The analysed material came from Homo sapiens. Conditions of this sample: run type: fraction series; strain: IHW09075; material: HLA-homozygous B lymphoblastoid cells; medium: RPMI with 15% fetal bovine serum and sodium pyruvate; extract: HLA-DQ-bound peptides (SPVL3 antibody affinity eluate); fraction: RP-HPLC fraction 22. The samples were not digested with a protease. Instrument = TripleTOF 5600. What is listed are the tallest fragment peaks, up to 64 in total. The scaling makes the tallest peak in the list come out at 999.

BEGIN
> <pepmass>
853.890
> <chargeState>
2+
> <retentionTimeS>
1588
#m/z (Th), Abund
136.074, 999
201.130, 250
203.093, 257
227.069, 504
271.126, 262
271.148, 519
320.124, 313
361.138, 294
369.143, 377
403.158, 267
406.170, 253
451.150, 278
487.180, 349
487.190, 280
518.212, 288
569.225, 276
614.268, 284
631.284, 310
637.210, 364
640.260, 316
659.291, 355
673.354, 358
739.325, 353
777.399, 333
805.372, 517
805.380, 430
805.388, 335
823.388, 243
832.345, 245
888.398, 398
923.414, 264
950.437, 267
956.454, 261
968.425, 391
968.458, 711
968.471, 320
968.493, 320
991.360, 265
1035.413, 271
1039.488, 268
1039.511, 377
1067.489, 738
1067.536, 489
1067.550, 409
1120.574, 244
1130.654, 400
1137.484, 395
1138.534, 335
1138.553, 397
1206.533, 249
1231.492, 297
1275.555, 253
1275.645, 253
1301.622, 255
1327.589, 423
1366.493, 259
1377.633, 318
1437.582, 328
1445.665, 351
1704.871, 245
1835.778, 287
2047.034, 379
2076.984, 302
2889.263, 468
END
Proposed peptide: KDEDGFLYVAYSGEN
Confidence in the match: 90%
PTMs: none
Calculated mass: 1705.7471 Da
Share of listed intensity explained: 27%
Bonds covered: 6 of 14
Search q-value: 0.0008
Protein: Gamma-aminobutyric acid receptor-associated protein-like 2 (GABARAPL2, P60520)
Residues: 99-113
Protein's organism: Homo sapiens
Order taken from the database: K1-L7, S12-G13, E14-N15
Fragment ions: y4 at 406.170; y5 +Y at 569.225; y6 +A at 640.260; y7 +V at 739.325; b7 at 805.372; b8 +Y at 968.425; b9 +V at 1067.489; b10 +A at 1138.534; b11 +Y at 1301.622; b13 +SG at 1445.665; b8-H2O at 950.437; b10-H2O at 1120.574; a9 at 1039.511; internal DGF at 320.124; immonium Y at 136.074